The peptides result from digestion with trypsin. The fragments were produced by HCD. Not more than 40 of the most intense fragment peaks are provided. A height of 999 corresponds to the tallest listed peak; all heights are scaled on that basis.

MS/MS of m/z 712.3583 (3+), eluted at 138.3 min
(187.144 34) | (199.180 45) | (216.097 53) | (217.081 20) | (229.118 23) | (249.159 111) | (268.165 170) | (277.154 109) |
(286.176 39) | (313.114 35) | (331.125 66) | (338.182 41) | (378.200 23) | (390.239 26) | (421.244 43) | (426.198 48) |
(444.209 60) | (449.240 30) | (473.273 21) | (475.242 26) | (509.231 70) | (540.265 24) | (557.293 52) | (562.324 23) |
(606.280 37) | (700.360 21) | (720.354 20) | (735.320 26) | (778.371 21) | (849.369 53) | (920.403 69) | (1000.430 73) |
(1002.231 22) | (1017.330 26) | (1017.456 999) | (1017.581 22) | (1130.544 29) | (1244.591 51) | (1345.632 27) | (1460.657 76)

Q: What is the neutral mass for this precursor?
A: The neutral mass is 2134.053 Da, from (m/z − 1.00728) × 3.

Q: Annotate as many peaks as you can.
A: internal TN 216.097; internal DT 217.081; internal LD 229.118; internal LY-CO 249.159; b3-H2O 268.165; internal LY 277.154; b3 286.176; internal DTN-H2O 313.114; internal DTN 331.125; y2 338.182; internal TLY 378.200; internal LYL 390.239; a4 421.244; internal LDTN 444.209; b4 449.240; y3 475.242; y8^2+ 509.231; b5 562.324; y4 606.280; y5 735.320; y13-H2O^2+ 778.371; y6 849.369; y7 920.403; y8-NH3 1000.430; y8 1017.456; y9 1130.544; y10 1244.591; y11 1345.632; y12 1460.657

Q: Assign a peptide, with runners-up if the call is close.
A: ATLYLLDTNIPANEMHYR
Est. probability: 99%

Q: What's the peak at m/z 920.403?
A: The ion observed at m/z 920.403 is y7. It represents the last 7 residues (ANEMHYR), charge 1+.